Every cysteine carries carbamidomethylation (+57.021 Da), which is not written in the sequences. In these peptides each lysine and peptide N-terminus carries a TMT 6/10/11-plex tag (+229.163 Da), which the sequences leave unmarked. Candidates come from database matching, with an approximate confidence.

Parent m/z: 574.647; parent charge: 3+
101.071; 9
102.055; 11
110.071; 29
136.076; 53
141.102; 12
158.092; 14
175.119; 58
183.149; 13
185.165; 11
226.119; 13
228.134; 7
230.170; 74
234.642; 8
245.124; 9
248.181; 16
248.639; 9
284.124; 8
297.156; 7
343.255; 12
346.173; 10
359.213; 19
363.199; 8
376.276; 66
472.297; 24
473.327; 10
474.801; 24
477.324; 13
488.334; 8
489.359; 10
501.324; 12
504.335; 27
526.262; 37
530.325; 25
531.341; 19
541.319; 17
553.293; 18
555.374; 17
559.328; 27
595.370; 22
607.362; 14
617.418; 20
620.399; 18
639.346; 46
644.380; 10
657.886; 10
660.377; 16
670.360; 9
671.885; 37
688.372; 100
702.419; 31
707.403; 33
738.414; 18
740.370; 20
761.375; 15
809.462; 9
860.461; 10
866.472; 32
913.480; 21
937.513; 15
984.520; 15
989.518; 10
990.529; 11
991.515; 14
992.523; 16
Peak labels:
175.12 y1
363.20 y3
526.26 y4
639.35 y5
738.41 y6
866.47 y8
937.51 y9
359.21 b1
472.30 b2
559.33 b3
688.37 b4
913.48 b7
984.52 b8
158.09 y1-NH3
245.12 y2-NH3
346.17 y3-NH3
541.32 b3-H2O
670.36 b4-H2O
660.38 a4
226.12 internal PAG
228.13 internal GAV
297.16 internal PAGA
102.06 Imm-E
136.08 Imm-Y
230.17 tag ion
Sequence: ELSEPAGAVIYTSR
Assignment confidence: 0.99
Runners-up: none
Modifications: only the fixed ones
Elemental formula: C73[13C]4H125N18[15N]O25
Calculated monoisotopic mass: 1720.9199 Da
Matched intensity: 49%
Backbone bonds with an ion: 12 of 13
Taxon: Rattus norvegicus
Observed mass: 1720.919 Da
Order not shown by the fragments: T12-S13

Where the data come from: Sample from Rattus norvegicus. Recorded for this sample: strain: INS-1E; material: cell lysate; medium: Krebs-Ringer bicarbonate HEPES buffer; multiplexed conditions: high glucose 16.7 mM and low glucose 2.5 mM at 5, 30 and 60 min. The enzyme used for digestion was trypsin. Spectrometer: LTQ Orbitrap Elite.